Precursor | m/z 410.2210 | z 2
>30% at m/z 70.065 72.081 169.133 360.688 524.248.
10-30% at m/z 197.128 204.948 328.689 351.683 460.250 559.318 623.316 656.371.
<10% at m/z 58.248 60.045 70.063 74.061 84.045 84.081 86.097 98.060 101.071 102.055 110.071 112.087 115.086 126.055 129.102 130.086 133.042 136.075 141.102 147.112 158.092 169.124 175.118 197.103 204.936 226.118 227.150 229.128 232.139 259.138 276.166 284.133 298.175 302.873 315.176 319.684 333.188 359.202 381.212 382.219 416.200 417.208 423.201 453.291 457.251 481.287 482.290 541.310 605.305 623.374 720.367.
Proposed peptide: VPVTM(ox)TR 99%
PTMs: oxidation on M5
Molecular formula: C34H62N10O11S
Share of listed intensity explained: 82%
Bond coverage: 6 of 6
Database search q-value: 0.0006
Organism: Mus musculus
Order taken from the database: none
What each peak is:
175.118  y1 +R
276.166  y2 +T
423.201  y3 +M(ox)
524.248  y4 +T
623.316  y5 +V
720.367  y6 +P
360.688  y6++
197.128  b2 +VP
158.092  y1-NH3
259.138  y2-NH3
359.202  y3-CH4SO
460.250  y4-CH4SO
559.318  y5-CH4SO
605.305  y5-H2O
656.371  y6-CH4SO
328.689  y6-CH4SO++
351.683  y6-H2O++
169.133  a2
298.175  int. PVT
70.065  Imm-P
72.081  Imm-V
74.061  Imm-T
112.087  Imm-R-NH3

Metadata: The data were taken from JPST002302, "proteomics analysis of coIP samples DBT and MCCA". The biological source of the sample is Mus musculus. Heart lysates in RIPA buffer immunoprecipitated with anti-DBT, anti-MCCA or IgG on protein G beads; tryptic peptides analysed label-free by nanoLC C18 on Q Exactive HF, positive ESI, data-dependent acquisition. Recorded for this sample: genotype: wild type; treatment: anti-MCCA antibody pull-down. Proteins were cut into peptides with trypsin. Fragmented using HCD.